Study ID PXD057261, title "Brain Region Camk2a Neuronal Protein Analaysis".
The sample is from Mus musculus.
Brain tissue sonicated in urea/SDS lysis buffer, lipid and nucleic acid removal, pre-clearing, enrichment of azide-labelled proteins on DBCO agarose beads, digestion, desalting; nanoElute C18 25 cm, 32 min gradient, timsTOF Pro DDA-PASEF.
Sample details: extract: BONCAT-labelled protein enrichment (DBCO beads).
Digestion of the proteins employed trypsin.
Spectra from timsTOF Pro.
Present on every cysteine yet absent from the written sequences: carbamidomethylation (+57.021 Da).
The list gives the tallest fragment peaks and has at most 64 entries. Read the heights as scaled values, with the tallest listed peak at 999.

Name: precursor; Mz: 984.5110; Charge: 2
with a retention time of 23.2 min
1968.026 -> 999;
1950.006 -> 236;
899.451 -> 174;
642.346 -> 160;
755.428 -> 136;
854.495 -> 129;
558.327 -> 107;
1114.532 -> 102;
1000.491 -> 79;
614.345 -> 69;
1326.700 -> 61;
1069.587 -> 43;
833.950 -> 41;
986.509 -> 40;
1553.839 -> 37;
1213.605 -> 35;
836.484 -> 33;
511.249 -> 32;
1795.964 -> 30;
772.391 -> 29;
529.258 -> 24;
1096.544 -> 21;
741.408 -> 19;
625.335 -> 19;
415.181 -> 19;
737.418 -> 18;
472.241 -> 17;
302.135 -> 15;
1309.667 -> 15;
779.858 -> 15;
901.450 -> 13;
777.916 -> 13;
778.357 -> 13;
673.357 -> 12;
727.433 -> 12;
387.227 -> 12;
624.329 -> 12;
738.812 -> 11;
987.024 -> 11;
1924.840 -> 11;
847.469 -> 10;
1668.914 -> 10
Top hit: ATEIGGILVNTPEDPNLSK (confidence 99%)
Chemical formula: C85H142N22O31
Theoretical neutral mass: 1967.0211 Da
Bonds covered: 12 of 18
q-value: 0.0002
From protein: Bifunctional epoxide hydrolase 2 (Ephx2, P34914)
Neutral mass: 1967.007 Da
Residues the ladder does not order: A1-T2, P12-E13, P15-K19
Peak assignments: {"b3": 302.135, "b5": 472.241, "b6-H2O": 511.249, "b6": 529.258, "y5": 558.327, "b7-H2O": 624.329, "b7": 642.346, "y6": 673.357, "a8": 727.433, "b8-H2O": 737.418, "b8": 755.428, "y16²⁺": 833.950, "b9-H2O": 836.484, "b9": 854.495, "y8": 899.451, "y9": 1000.491, "b11": 1069.587, "y10-H2O": 1096.544, "y10": 1114.532, "y11": 1213.605, "y12-NH3": 1309.667, "y12": 1326.700, "y15": 1553.839, "y17": 1795.964, "precursor": 1968.026}